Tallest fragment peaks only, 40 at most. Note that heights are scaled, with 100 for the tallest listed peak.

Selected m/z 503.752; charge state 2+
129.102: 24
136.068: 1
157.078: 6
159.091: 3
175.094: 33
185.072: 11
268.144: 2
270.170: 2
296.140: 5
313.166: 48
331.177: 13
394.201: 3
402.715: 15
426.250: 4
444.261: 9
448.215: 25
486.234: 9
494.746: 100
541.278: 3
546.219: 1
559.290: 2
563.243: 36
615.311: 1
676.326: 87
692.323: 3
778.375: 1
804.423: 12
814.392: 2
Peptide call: W(+15.99)KIDGSER - 0.90
Explained intensity: 78%
Bond coverage: 4 of 7
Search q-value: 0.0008
Precursor neutral mass: 1005.489 Da
Residues whose order the peaks leave open: G5-R8
Fragment ions:
immonium W	159.091
b2-H2O	313.166
b2	331.177
y7-NH3++	394.201
y7++	402.715
b3-H2O	426.250
b3	444.261
y4	448.215
parent-H2O++	494.746
b4-H2O	541.278
y5-NH3	546.219
b4	559.290
y5	563.243
y6	676.326
y7	804.423

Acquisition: Enzyme used for proteolysis: trypsin. Instrument of acquisition: LTQ Orbitrap Elite.